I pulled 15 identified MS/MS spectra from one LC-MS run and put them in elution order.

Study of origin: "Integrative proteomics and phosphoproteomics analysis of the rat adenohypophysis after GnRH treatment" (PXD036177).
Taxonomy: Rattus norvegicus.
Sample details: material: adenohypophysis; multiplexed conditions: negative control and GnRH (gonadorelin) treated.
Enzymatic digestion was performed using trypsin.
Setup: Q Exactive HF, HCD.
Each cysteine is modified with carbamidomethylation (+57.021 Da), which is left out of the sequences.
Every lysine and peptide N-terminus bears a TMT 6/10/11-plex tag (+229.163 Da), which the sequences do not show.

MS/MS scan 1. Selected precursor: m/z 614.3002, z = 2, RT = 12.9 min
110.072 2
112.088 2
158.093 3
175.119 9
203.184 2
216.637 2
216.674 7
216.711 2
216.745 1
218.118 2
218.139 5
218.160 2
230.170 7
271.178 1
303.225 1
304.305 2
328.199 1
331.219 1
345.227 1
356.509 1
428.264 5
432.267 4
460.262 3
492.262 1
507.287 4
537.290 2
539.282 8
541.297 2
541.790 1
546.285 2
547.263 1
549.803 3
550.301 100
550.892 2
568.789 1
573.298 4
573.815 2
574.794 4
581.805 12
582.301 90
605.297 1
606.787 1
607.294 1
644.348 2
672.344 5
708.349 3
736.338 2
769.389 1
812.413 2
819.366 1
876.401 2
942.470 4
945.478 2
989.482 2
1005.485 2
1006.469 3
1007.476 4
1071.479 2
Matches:
  TEM(+15.99)EM(+15.99)GLR (strong)
PTMs: oxidation on M3 and oxidation on M5
Explained intensity: 42%
Bonds covered: 6 of 7
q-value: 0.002
Organism: Rattus norvegicus
Residues the ladder does not order: G6-L7
Matched peaks:
y1 175.119
y3 345.227
y4 492.262
b1 331.219
b2 460.262
b3 607.294
b4 736.338
y1-NH3 158.093
y2-NH3 271.178
y3-NH3 328.199
y4-CH4SO 428.264
b4-CH4SO 672.344
b6-CH4SO 876.401
b7-CH4SO 989.482
a1 303.225
a2 432.267
a4 708.349
precursor-CH4SO++ 582.301
precursor-H2O++ 605.297
imm R-NH3 112.088
tag ion 230.170

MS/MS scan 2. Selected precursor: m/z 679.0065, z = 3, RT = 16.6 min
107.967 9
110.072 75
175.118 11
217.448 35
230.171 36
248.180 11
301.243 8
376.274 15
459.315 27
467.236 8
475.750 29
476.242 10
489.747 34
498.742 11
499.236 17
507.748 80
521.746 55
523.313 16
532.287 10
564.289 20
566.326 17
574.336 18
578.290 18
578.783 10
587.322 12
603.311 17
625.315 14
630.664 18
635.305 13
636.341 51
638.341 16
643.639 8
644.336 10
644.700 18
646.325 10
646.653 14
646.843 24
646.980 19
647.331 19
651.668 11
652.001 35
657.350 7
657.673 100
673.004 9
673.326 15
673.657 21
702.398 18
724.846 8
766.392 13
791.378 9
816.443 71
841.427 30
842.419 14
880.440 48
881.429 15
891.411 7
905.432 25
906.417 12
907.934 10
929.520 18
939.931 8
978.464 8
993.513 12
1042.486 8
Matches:
  VEEGM(+15.99)NHINQDM(+15.99)K (very strong)
PTMs: oxidation on M5 and oxidation on M12
Explained intensity: 53%
Bonds covered: 10 of 12
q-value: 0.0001
Residues the ladder does not order: V1-E3
Matched peaks:
y1 376.274
y2 523.313
y3 638.341
y4 766.392
y5 880.440
y6 993.513
y10++ 724.846
b3 587.322
b4 644.336
b5 791.378
b6 905.432
b7 1042.486
b7++ 521.746
b8++ 578.290
b9++ 635.305
y2-CH4SO 459.315
y3-CH4SO 574.336
y4-CH4SO 702.398
y5-CH4SO 816.443
y6-CH4SO 929.520
b6-CH4SO 841.427
a1 301.243
precursor-CH4SO+++ 657.673
precursor-H2O+++ 673.004
precursor-NH3+++ 673.326
imm H 110.072
tag ion 230.171
precursor-NH3+++ isotope 673.657

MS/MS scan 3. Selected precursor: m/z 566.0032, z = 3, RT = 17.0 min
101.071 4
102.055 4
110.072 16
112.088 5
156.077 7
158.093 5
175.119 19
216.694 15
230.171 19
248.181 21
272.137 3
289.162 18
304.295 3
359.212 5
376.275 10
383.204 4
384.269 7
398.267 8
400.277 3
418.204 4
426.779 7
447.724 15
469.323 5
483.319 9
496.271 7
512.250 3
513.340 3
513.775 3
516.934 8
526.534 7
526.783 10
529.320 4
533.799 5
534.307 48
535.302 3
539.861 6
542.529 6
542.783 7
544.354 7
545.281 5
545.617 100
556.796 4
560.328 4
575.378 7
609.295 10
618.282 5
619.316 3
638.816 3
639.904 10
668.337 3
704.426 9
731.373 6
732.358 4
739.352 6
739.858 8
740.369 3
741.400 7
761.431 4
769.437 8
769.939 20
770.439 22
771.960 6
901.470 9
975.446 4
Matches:
  KAHGLLAEENR (very strong)
PTMs: only the fixed ones
Explained intensity: 29%
Bonds covered: 8 of 10
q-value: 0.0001
Organism: Rattus norvegicus
Residues the ladder does not order: K1-H3
Matched peaks:
y1 175.119
y2 289.162
y3 418.204
y5 618.282
y6 731.373
y8 901.470
b3++ 398.267
b4++ 426.779
b5++ 483.319
b6++ 539.861
b7++ 575.378
b8++ 639.904
b9++ 704.426
b10++ 761.431
y1-NH3 158.093
y2-NH3 272.137
precursor-NH3+++ 560.328
imm E 102.055
imm H 110.072
imm R-NH3 112.088
tag ion 230.171

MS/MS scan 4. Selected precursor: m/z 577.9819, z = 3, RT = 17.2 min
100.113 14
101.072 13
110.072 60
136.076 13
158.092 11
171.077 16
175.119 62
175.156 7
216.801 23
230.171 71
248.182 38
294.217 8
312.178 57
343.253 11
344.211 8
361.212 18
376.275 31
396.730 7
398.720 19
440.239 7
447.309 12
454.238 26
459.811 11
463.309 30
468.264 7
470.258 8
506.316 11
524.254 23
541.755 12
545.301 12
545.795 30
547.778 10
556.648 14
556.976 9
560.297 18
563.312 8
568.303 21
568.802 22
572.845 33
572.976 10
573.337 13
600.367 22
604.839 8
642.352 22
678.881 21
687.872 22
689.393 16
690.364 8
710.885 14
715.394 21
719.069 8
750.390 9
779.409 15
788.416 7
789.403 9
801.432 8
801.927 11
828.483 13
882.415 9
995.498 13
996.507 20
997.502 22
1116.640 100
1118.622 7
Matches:
  KPYVM(+15.99)DPDHR (strong)
PTMs: oxidation on M5
Explained intensity: 29%
Bonds covered: 4 of 9
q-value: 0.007
Residues the ladder does not order: P2-D6, P7-D8
Matched peaks:
y1 175.119
y2 312.178
y4 524.254
b1++ 294.217
b6++ 604.839
b8++ 710.885
b9++ 779.409
y1-NH3 158.092
precursor-CH4SO+++ 556.648
imm H 110.072
imm Y 136.076
tag ion 230.171

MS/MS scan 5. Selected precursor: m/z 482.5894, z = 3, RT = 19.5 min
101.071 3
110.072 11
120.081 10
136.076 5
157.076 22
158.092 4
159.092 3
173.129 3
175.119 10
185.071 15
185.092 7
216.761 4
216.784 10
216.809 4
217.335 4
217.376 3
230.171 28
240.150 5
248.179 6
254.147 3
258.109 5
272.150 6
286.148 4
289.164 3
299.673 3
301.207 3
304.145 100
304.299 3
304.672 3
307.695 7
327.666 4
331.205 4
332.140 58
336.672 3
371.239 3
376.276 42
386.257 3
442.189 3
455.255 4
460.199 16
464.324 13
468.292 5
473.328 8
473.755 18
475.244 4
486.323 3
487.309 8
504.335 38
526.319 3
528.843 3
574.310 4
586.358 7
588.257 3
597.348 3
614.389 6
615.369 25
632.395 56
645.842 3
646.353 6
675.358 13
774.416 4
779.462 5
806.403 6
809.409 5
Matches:
  M(+15.99)GHTVTVWNR (strong)
PTMs: oxidation on M1
Explained intensity: 14%
Bonds covered: 7 of 9
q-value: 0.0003
Organism: Rattus norvegicus
Residues the ladder does not order: M1-H3
Matched peaks:
y1 175.119
y2 289.164
y3 475.244
y4 574.310
y5 675.358
y6 774.416
b3++ 286.148
b4++ 336.672
y1-NH3 158.092
b4-H2O++ 327.666
imm H 110.072
imm W 159.092
tag ion 230.171

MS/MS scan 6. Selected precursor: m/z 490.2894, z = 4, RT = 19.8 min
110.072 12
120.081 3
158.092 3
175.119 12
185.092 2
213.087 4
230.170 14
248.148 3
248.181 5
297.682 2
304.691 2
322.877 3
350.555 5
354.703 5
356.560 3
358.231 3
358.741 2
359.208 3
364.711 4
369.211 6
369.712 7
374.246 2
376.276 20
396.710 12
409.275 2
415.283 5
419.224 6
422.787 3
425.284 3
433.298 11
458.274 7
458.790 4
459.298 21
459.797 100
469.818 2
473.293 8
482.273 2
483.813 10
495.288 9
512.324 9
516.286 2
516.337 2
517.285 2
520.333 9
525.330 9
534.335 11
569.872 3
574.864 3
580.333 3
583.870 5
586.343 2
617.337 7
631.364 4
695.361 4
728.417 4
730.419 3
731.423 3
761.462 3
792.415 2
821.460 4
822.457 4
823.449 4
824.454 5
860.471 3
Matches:
  KEIHTVPDM(+15.99)GK (very strong)
PTMs: oxidation on M9
Explained intensity: 32%
Bonds covered: 9 of 10
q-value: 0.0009
Organism: Rattus norvegicus
Residues the ladder does not order: K1-E2
Matched peaks:
y1 376.276
y2 433.298
y3 580.333
y4 695.361
y5 792.415
y5++ 396.710
b2++ 358.741
b3++ 415.283
b4++ 483.813
b4+++ 322.877
b5++ 534.335
b5+++ 356.560
b6++ 583.870
y3-CH4SO 516.337
y4-CH4SO 631.364
y5-CH4SO 728.417
y5-CH4SO++ 364.711
b5-H2O++ 525.330
b6-H2O++ 574.864
imm H 110.072
tag ion 230.170

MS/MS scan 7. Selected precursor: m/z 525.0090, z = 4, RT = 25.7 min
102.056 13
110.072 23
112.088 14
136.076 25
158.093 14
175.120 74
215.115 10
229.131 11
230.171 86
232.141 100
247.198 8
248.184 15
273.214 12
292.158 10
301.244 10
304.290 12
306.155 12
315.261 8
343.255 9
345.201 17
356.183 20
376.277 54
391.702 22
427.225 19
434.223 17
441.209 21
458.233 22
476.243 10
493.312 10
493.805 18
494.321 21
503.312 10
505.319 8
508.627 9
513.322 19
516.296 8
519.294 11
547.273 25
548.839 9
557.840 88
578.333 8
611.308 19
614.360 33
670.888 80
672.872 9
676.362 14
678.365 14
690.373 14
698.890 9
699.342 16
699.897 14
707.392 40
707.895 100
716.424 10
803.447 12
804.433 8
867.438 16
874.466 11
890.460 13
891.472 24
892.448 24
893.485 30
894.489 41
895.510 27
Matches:
  HDEIEYDVPCHLQGR (strong)
PTMs: only the fixed ones
Explained intensity: 30%
Bonds covered: 5 of 14
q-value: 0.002
Organism: Rattus norvegicus
Residues the ladder does not order: H1-E3, I4-E5, Y6-V8, P9-Q13
Matched peaks:
y1 175.120
y2 232.141
y7 867.438
y7++ 434.223
b3 611.308
b3++ 306.155
b5++ 427.225
y1-NH3 158.093
y2-NH3 215.115
imm E 102.056
imm H 110.072
imm R-NH3 112.088
imm Y 136.076
tag ion 230.171

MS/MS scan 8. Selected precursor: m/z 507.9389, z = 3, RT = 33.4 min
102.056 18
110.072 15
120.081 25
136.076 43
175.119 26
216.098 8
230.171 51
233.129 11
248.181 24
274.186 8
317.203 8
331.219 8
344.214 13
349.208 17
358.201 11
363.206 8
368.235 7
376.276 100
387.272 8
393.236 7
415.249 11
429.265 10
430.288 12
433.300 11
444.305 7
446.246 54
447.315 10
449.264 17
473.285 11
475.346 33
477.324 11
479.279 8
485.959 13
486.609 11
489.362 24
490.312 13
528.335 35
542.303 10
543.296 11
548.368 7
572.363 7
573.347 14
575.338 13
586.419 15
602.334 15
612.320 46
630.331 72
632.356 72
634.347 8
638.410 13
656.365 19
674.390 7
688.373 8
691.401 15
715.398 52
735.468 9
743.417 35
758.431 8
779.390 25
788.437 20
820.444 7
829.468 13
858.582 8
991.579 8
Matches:
  TDPSIM(+15.99)GGMIVR (very strong)
PTMs: oxidation on M6
Explained intensity: 40%
Bonds covered: 10 of 11
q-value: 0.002
Residues the ladder does not order: G8-M9
Matched peaks:
y1 175.119
y2 274.186
y3 387.272
y5 575.338
y6 632.356
y7 779.390
b1 331.219
b2 446.246
b3 543.296
b4 630.331
b5 743.417
y7-CH4SO 715.398
b4-H2O 612.320
a4 602.334
tag ion 230.171

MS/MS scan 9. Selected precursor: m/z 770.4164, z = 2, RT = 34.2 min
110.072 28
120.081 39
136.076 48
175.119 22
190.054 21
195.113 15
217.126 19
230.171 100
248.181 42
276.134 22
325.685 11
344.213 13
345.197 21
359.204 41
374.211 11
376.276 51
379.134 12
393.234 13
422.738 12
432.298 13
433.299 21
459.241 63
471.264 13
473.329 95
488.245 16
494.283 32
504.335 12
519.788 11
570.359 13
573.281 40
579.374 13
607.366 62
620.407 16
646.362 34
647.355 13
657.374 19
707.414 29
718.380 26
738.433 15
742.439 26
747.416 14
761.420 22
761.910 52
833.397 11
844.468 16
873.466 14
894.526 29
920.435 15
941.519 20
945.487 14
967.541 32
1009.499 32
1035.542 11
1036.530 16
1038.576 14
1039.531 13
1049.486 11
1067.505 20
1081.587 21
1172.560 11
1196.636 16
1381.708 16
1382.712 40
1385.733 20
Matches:
  NDNPYSFPK (very strong)
PTMs: only the fixed ones
Explained intensity: 41%
Bonds covered: 7 of 8
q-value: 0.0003
Organism: Rattus norvegicus
Residues the ladder does not order: P4-Y5
Matched peaks:
y1 376.276
y2 473.329
y3 620.407
y6 967.541
y7 1081.587
y8 1196.636
b1 344.213
b2 459.241
b3 573.281
b5 833.397
b6 920.435
b7 1067.505
b7-H2O 1049.486
precursor-H2O++ 761.420
precursor-NH3++ 761.910
imm F 120.081
imm Y 136.076
tag ion 230.171

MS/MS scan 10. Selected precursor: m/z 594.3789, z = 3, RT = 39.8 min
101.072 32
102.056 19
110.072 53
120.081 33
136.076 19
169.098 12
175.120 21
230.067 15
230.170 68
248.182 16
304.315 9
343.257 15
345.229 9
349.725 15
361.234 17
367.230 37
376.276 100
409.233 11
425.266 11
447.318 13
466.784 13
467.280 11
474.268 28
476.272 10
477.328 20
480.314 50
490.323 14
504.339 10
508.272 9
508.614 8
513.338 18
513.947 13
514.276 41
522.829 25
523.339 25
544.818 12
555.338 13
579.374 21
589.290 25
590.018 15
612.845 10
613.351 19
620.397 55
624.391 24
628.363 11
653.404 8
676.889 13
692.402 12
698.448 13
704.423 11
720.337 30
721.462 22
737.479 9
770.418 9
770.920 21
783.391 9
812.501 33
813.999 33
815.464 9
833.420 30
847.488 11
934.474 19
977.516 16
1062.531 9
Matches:
  KLAGSELFTK (strong)
PTMs: only the fixed ones
Explained intensity: 24%
Bonds covered: 4 of 9
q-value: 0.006
Residues the ladder does not order: K1-E6
Matched peaks:
y1 376.276
y2 477.328
y3 624.391
y4 737.479
b6++ 522.829
b7++ 579.374
imm E 102.056
imm F 120.081
tag ion 230.170
Probable second peptide in the scan: HILQQTLMDEGLR (3+), giving y1 175.120, y4 474.268, b2 480.314, y6 720.337, b4 721.462, y7 833.420, y8 934.474, y9 1062.531

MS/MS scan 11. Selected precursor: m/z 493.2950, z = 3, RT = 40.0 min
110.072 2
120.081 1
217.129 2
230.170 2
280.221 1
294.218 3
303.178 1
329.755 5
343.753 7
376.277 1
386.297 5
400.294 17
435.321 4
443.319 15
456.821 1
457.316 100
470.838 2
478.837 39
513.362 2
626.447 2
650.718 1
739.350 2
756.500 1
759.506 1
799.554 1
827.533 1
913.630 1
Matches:
  LVALIPHSDQR (strong)
PTMs: only the fixed ones
Explained intensity: 5%
Bonds covered: 4 of 10
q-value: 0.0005
Organism: Rattus norvegicus
Residues the ladder does not order: L1-A3, P6-D9, Q10-R11
Matched peaks:
y2 303.178
y6 739.350
b3 513.362
b4 626.447
imm H 110.072
tag ion 230.170

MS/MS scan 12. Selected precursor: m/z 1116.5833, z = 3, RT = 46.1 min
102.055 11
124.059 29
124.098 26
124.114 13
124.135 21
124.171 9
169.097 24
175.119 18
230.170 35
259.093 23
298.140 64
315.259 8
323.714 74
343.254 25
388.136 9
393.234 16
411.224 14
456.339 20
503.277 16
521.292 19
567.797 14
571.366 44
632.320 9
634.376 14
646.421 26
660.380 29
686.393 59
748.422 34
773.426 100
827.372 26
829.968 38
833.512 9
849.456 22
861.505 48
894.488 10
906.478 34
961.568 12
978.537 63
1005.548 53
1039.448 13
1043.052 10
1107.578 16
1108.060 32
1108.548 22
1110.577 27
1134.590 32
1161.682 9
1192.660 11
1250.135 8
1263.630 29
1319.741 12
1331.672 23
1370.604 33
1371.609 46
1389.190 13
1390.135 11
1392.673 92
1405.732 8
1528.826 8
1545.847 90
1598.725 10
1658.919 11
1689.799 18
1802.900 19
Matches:
  LIDDYGVEEEPAELPEGTSLTVDNKR (very strong)
PTMs: only the fixed ones
Explained intensity: 72%
Bonds covered: 18 of 25
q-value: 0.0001
Residues the ladder does not order: P11-A12, P15-E16, G17-T18, S19-L20, T21-D23, N24-K25
Matched peaks:
y1 175.119
y3 646.421
y3++ 323.714
y6 961.568
y8 1161.682
y10 1319.741
y10++ 660.380
y12 1545.847
y12++ 773.426
y13 1658.919
y13++ 829.968
y14++ 894.488
y16++ 978.537
y17++ 1043.052
y18++ 1107.578
y21++ 1250.135
y22++ 1331.672
y23++ 1389.190
b1 343.254
b2 456.339
b3 571.366
b4 686.393
b5 849.456
b6 906.478
b7 1005.548
b8 1134.590
b9 1263.630
b10 1392.673
b13 1689.799
b14 1802.900
y12-NH3 1528.826
a1 315.259
precursor-H2O+++ 1110.577
internal PA 169.097
internal EE 259.093
internal EPA 298.140
internal EEE 388.136
internal PAEL 411.224
imm E 102.055
tag ion 230.170
Probable second peptide in the scan: YQLNLPAYPDTECVYR (2+), giving b2 521.292, b3 634.376, b4 748.422, y6 827.372, b5 861.505, y8 1039.448, b8 1192.660, y11 1370.604

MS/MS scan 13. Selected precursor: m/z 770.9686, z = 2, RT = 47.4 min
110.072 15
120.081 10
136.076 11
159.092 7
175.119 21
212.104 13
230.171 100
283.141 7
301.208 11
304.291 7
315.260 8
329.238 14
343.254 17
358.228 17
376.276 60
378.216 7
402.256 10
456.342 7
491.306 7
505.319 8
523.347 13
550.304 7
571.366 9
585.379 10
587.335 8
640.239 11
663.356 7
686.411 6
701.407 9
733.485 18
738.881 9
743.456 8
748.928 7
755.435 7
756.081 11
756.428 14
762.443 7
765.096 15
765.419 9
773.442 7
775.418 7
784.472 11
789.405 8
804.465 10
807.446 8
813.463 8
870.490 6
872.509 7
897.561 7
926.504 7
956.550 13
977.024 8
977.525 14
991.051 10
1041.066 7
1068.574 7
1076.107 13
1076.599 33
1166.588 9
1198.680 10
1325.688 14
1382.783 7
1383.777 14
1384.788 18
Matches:
  LLEAQILEVQR (strong)
PTMs: only the fixed ones
Explained intensity: 26%
Bonds covered: 6 of 10
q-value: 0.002
Organism: Rattus norvegicus
Residues the ladder does not order: A4-Q5, L7-Q10
Matched peaks:
y1 175.119
y8 956.550
y10 1198.680
b1 343.254
b2 456.342
b3 585.379
b5 784.472
b6 897.561
y9-NH3 1068.574
a1 315.260
tag ion 230.171

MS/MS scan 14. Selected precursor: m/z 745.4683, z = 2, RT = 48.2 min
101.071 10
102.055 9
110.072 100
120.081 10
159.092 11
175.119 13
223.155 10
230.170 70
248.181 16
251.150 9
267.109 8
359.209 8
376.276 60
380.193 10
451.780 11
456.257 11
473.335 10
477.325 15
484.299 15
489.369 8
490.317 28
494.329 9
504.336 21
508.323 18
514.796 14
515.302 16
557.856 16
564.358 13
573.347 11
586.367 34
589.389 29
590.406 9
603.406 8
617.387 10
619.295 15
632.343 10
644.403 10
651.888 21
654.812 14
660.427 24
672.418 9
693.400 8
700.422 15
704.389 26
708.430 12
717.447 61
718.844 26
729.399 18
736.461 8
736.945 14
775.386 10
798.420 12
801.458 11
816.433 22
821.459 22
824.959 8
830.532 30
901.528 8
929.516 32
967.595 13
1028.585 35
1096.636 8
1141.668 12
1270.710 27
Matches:
  ETLVEVLTK (strong)
PTMs: only the fixed ones
Explained intensity: 21%
Bonds covered: 7 of 8
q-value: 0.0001
Organism: Rattus norvegicus
Residues the ladder does not order: T2-L3
Matched peaks:
y1 376.276
y2 477.325
y3 590.406
b1 359.209
b3 573.347
b4 672.418
b5 801.458
y8-NH3++ 557.856
b8-H2O 1096.636
precursor-H2O++ 736.461
precursor-NH3++ 736.945
imm E 102.055
tag ion 230.170
Probable second peptide in the scan: GLDVDSLVIEHIQVNK (3+), giving y2 490.317, b3 515.302, y3 589.389, y4 717.447, b5 729.399, b6 816.433, y5 830.532, b7 929.516, y6 967.595, b8 1028.585, b9 1141.668, b10 1270.710

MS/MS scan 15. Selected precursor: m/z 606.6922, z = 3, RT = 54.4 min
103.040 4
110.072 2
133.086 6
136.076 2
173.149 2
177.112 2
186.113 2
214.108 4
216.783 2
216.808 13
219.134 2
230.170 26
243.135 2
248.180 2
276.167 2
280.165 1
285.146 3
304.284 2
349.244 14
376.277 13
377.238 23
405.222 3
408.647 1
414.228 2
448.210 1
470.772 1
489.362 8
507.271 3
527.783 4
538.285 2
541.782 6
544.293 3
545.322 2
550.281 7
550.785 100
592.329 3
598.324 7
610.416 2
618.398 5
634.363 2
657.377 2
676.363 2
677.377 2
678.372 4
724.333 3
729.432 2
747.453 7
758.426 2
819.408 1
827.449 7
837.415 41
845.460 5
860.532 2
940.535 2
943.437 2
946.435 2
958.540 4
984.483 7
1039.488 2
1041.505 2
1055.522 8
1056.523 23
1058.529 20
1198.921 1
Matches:
  AQDLTSLLEELK (strong)
PTMs: only the fixed ones
Explained intensity: 20%
Bonds covered: 9 of 11
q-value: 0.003
Organism: Rattus norvegicus
Residues the ladder does not order: A1-D3
Matched peaks:
y1 376.277
y2 489.362
y3 618.398
y4 747.453
y5 860.532
b3 544.293
b4 657.377
b5 758.426
b6 845.460
b7 958.540
y4-H2O 729.432
b6-H2O 827.449
b7-H2O 940.535
tag ion 230.170